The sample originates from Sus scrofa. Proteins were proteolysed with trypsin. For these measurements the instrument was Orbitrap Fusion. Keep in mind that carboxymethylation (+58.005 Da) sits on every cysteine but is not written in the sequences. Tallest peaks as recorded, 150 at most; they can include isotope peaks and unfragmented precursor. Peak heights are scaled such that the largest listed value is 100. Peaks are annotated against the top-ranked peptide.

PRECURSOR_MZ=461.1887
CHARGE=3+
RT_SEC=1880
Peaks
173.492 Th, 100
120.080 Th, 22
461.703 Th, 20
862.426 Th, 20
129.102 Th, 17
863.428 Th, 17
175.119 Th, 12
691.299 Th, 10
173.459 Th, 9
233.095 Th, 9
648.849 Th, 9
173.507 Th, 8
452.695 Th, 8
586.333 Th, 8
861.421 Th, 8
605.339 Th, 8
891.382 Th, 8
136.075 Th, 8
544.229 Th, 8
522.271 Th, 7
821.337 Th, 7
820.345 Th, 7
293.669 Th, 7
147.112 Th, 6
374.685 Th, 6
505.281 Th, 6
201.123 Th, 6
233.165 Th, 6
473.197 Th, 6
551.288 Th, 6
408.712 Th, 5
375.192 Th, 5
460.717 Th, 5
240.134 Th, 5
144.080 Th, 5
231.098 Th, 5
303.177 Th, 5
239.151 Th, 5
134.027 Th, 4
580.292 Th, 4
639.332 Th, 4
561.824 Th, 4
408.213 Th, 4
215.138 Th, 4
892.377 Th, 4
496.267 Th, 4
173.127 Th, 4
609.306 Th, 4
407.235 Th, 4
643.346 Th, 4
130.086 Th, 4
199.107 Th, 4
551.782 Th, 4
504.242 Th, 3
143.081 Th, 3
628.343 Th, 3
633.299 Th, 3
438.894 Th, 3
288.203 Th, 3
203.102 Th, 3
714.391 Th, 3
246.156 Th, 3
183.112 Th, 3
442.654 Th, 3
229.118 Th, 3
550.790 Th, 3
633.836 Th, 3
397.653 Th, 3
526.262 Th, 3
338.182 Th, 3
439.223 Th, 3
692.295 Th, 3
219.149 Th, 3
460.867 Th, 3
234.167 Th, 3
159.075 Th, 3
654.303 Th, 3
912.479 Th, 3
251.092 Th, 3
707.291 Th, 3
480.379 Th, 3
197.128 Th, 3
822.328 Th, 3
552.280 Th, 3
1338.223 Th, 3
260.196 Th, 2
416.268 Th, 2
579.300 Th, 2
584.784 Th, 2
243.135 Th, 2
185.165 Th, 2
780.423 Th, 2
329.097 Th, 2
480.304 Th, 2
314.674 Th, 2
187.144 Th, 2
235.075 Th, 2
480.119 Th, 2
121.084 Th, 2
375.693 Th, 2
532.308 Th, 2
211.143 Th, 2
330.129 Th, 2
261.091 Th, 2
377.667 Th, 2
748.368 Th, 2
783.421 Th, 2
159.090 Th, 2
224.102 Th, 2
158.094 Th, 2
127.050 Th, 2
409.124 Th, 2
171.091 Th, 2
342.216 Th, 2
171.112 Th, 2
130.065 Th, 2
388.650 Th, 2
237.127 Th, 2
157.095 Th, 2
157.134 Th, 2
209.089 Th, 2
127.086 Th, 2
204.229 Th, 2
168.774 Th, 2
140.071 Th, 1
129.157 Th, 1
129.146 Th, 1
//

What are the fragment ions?
y(1): 175.119
y(3): 473.197
y(4): 544.229
y(5): 691.299
y(6): 820.345
y(7): 891.382
b(2): 261.091
y(1)-NH3: 158.094
a(2): 233.095
immonium F: 120.080
immonium F isotope: 121.084

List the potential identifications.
{"VCTEAEFACHR": 0.99}